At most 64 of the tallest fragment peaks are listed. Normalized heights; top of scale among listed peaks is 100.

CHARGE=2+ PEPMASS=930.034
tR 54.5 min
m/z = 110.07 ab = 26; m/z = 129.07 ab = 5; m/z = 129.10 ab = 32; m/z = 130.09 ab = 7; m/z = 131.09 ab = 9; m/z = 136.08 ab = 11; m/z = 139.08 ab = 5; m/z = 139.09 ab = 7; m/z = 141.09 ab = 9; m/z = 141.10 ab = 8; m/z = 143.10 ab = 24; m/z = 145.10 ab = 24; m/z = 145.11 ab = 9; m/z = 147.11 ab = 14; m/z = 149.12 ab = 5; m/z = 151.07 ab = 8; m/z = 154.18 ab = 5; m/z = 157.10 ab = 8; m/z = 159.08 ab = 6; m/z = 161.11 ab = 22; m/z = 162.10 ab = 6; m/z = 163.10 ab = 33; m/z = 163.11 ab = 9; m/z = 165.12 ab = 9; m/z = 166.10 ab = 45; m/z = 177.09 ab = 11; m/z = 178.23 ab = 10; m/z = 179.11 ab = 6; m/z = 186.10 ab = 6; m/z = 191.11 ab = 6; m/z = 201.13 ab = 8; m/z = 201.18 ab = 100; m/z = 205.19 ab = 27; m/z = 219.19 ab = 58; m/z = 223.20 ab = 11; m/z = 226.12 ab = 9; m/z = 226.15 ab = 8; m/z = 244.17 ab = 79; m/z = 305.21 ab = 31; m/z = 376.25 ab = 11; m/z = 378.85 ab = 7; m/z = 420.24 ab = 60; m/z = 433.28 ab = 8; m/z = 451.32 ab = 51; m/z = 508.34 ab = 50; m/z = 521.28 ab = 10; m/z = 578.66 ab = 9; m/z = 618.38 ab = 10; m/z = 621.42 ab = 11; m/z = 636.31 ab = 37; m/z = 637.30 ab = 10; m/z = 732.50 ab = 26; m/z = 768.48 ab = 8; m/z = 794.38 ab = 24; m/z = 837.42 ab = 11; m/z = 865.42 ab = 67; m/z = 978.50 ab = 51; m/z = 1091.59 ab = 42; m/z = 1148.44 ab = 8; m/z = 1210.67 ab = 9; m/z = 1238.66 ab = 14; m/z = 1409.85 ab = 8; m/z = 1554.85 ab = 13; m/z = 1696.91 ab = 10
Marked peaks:
whole tag 305.21
b1 420.24
y1 451.32
y2 508.34
b2 521.28
y3 621.42
b3 636.31
y4 768.48
b5 794.38
a6 837.42
b6 865.42
b7 978.50
b8 1091.59
b9 1238.66
Top candidate: [iTRAQ8plex]-DTDTGALLFIGK[iTRAQ8plex] [high]
Modifications: an iTRAQ 8-plex tag on the N-terminus and an iTRAQ 8-plex tag on K12 | Taxon: Bos taurus | Precursor neutral mass: 1858.053 Da

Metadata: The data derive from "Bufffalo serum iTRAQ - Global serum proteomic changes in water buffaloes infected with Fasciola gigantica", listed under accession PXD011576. Sample origin: Bos taurus. Recorded for this sample: material: serum; extract: abundant protein depletion (ProteoMiner), tryptic peptides. The protein sample was treated with trypsin for digestion. Peptides were fragmented with HCD and the spectra were recorded on LTQ Orbitrap.